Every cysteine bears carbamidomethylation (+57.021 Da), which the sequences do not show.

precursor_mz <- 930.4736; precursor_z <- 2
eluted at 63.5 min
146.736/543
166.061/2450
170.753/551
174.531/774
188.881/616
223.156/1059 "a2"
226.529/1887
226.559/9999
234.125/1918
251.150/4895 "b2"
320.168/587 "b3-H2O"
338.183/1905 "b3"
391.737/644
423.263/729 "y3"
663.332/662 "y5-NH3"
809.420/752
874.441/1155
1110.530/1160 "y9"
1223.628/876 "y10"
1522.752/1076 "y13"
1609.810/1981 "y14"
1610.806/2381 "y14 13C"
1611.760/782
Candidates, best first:
1) IHSLGELTAEEQEYLK, 90%
Modifications: none
Molecular formula: C82H130N20O29
Explained intensity: 44%
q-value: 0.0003
Measured neutral mass: 1858.933 Da

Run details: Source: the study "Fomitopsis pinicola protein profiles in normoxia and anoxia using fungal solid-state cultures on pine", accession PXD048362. The biological material was derived from Fomitopsis pinicola. The proteins had been digested by trypsin. Analysis was carried out on Orbitrap Exploris 480.